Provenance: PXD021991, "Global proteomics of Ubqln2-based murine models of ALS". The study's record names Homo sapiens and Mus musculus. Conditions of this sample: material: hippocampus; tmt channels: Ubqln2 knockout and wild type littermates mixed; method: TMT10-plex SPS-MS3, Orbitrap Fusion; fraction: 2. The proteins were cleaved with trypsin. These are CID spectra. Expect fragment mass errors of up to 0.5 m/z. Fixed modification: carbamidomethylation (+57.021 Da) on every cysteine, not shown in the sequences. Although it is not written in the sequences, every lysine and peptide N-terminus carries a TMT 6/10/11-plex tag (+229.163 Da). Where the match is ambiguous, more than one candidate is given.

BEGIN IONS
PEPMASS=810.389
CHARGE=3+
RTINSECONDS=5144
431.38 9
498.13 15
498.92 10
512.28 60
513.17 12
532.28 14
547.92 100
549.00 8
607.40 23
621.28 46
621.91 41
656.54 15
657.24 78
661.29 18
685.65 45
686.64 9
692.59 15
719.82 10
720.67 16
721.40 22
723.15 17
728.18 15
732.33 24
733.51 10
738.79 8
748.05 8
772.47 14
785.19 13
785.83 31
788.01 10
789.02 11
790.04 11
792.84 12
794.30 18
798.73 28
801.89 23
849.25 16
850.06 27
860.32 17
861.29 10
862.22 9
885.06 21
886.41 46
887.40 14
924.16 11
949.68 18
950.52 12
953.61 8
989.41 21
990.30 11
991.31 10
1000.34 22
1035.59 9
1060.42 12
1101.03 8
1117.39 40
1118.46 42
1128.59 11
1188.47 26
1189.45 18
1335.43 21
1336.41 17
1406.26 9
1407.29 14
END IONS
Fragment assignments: {"532.28": "y5+", "661.29": "y6+", "732.33": "y7+", "860.32": "y8+", "989.41": "y9+", "1060.42": "y10+", "1117.39": "y11+", "1188.47": "y12+", "772.47": "y15++", "886.41": "b5+", "512.28": "b6++", "547.92": "b7++", "621.28": "b8++", "657.24": "b9++", "685.65": "b10++", "785.83": "b12++", "849.25": "b13++", "885.06": "b14++", "949.68": "b15++", "1035.59": "b17++", "733.51": "y7+ isotope", "861.29": "y8+ isotope", "887.40": "b5+ isotope", "990.30": "y9+ isotope", "1189.45": "y12+ isotope"}
What it could be:
* VSCFYHAFAGAEQAETAANR | confident
Modifications: only the fixed ones
Elemental formula: C103[13C]4H158N29[15N]O33S
Cleavages seen: 12 of 19
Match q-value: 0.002
Observed mass: 2428.145 Da
Residues the ladder does not order: V1-Y5, T16-A17, A18-R20